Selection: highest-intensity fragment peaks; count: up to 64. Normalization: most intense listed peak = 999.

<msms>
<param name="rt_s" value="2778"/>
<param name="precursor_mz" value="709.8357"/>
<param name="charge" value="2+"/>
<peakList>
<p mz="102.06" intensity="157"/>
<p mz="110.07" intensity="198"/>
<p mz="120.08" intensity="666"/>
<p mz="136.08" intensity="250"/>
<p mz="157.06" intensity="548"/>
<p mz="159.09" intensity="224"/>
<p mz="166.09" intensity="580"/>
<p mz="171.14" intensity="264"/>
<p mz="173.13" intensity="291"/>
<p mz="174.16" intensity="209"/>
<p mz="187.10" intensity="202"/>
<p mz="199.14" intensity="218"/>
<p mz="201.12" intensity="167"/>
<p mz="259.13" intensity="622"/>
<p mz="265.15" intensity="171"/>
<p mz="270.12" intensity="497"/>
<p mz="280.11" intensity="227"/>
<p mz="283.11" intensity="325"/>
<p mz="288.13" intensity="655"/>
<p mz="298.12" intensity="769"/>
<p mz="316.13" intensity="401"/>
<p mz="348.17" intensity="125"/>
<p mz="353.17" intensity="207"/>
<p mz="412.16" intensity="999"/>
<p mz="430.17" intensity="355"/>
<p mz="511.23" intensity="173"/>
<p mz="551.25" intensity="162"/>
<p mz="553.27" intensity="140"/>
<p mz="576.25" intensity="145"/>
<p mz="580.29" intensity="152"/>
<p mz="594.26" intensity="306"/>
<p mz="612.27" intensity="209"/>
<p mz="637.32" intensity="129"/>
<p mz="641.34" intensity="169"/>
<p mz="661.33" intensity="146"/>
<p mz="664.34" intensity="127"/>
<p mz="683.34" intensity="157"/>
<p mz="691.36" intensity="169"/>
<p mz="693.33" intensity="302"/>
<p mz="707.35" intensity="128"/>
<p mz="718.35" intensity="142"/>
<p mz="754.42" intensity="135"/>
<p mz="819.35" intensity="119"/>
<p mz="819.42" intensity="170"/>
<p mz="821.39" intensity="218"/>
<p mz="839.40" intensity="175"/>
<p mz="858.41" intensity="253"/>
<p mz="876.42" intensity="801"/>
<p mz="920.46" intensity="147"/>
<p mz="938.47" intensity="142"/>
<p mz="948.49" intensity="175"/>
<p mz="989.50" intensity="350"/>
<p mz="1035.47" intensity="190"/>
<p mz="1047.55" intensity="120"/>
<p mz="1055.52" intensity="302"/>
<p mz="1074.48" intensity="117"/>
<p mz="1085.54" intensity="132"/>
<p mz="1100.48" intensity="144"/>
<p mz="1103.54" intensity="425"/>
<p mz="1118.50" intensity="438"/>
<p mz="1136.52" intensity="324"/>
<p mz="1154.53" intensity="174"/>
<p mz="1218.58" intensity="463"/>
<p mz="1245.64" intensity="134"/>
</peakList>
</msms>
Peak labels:
166.09 → y1 +F
265.15 → y2 +V
661.33 → y6
718.35 → y7 +G
876.42 → y9 +GT
989.50 → y10 +L
1103.54 → y11 +N
316.13 → b2 +EW
430.17 → b3 +N
1154.53 → b11
858.41 → y9-H2O
1085.54 → y11-H2O
298.12 → b2-H2O
412.16 → b3-H2O
1035.47 → b10-H2O
1136.52 → b11-H2O
102.06 → a1
288.13 → a2
173.13 → TV-CO internal
201.12 → TV internal
110.07 → imm(H)
120.08 → imm(F)
159.09 → imm(W)
Ranked matches:
- EWNLGTGHGTTVF (almost certain, 99%)
Modifications: none | Formula: C64H91N17O20 | Precursor mass error: -4.1 ppm | Bonds covered: 7 of 12 | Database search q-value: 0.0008 | Specificity: one end was not made by the enzyme

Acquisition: Protease for the digest: trypsin.